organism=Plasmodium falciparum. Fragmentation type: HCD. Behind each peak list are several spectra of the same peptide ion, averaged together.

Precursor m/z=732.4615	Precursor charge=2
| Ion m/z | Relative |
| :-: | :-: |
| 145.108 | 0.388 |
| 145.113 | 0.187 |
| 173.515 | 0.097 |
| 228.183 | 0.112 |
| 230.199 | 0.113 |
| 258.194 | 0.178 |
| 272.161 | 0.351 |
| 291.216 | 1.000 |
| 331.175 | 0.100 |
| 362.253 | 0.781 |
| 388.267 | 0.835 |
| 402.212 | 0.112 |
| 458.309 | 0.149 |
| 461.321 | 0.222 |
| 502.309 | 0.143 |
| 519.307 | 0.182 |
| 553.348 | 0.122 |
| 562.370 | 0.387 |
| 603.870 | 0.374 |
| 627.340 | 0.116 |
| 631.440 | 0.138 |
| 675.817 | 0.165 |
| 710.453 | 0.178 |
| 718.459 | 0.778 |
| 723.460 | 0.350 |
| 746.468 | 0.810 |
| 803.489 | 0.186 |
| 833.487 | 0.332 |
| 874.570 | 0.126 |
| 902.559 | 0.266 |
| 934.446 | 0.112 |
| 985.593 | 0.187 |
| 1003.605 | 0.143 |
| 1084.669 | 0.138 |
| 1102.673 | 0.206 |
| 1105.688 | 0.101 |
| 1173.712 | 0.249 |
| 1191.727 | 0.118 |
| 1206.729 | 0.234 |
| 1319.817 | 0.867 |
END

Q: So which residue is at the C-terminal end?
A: Lysine, written K.

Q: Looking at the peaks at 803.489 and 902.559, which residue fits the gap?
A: The step is 99.070; valine (V) has residue mass 99.068 and matches it.

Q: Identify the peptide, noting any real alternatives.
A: [iTRAQ4plex]-ITK[iTRAQ4plex]DGVTVAK[iTRAQ4plex]
Probability correct: 99%

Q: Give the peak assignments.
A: 145.108 = cleaved tag | 230.199 = a1 | 258.194 = b1 | 272.161 = internal TVA | 291.216 = y1 | 362.253 = y2 | 461.321 = y3 | 502.309 = b7++ | 553.348 = y8++ | 562.370 = y4 | 603.870 = y9++ | 631.440 = b3 | 718.459 = y6 | 723.460 = prec-H2O++ | 746.468 = b4 | 803.489 = b5 | 833.487 = y7 | 874.570 = a6 | 902.559 = b6 | 985.593 = b7-H2O | 1003.605 = b7 | 1084.669 = b8-H2O | 1102.673 = b8 | 1105.688 = y8 | 1173.712 = b9 | 1206.729 = y9